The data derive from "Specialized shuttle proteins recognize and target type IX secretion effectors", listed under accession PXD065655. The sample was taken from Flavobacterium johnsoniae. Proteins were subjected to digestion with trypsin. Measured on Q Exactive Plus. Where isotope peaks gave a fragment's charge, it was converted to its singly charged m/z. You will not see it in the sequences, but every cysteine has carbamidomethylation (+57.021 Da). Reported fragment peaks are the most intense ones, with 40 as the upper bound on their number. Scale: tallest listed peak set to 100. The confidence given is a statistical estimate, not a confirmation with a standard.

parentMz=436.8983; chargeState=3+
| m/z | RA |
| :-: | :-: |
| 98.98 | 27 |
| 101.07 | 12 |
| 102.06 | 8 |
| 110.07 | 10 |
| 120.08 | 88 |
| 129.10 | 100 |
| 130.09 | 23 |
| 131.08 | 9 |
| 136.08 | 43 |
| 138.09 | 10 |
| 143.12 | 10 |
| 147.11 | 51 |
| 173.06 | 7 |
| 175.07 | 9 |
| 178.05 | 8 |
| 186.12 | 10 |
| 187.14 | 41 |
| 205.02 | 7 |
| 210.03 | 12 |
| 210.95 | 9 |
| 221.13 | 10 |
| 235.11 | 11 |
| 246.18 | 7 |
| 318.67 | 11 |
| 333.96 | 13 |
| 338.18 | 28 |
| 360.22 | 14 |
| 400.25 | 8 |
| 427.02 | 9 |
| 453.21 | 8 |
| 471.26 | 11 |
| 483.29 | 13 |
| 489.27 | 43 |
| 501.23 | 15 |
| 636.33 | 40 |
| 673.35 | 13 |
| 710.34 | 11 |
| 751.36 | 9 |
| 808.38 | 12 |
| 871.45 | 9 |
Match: KTLGTGDFENVK
ID confidence: 0.99
Theoretical neutral mass: 1307.6721 Da | Matched intensity: 58% | Bond coverage: 8 of 11 | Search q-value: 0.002 | Neutral mass: 1307.673 Da | Specificity: one end was not made by the enzyme
Ions assigned: 102.06 (imm E), 120.08 (imm F), 129.10 (y1-H2O), 130.09 (y1-NH3), 147.11 (y1), 173.06 (internal GD), 246.18 (y2), 318.67 (y5++), 360.22 (y3), 400.25 (b4), 471.26 (y4-H2O), 483.29 (b5-H2O), 489.27 (y4), 636.33 (y5), 673.35 (b7), 751.36 (y6), 808.38 (y7)